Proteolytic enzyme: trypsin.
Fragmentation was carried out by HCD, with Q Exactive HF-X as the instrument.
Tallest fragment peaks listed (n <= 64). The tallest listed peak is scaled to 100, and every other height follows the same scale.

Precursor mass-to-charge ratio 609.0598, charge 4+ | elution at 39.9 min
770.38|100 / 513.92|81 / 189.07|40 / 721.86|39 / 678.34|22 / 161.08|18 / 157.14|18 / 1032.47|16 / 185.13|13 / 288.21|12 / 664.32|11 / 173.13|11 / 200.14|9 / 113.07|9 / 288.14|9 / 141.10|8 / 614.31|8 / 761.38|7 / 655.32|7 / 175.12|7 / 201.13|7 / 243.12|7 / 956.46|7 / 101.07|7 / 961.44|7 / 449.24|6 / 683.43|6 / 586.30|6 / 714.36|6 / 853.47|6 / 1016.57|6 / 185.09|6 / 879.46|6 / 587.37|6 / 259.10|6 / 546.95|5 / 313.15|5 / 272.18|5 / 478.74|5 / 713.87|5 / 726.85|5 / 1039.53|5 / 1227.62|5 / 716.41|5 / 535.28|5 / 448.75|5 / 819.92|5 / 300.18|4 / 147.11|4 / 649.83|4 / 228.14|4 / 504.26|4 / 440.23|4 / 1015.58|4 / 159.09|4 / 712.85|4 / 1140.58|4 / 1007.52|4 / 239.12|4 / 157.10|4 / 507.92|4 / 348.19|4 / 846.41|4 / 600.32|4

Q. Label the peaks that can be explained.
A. 101.07 is Imm-Q; 147.11 is y_1; 159.09 is Imm-W; 272.18 is a_2; 300.18 is b_2; 348.19 is y_3; 440.23 is b_7^2; 449.24 is y_4; 478.74 is y_8^2; 504.26 is b_8^2; 535.28 is y_9^2; 586.30 is y_5; 655.32 is y_11-H2O^2; 664.32 is y_11^2; 678.34 is y_17^3; 713.87 is y_12^2; 714.36 is y_6; 879.46 is b_7; 956.46 is y_8; 1007.52 is b_8

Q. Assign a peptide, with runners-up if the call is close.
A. {"LWTHNLNQVEEINQQHTNSK": 0.99}
Apparently also in the isolation window: GMVPSGASTGEHEAVELR (3+), giving 175.12 is y_1; 189.07 is b_2; 288.14 is b_3; 288.21 is y_2; 716.41 is y_6; 853.47 is y_7; 1039.53 is y_9; 1140.58 is y_10; 1227.62 is y_11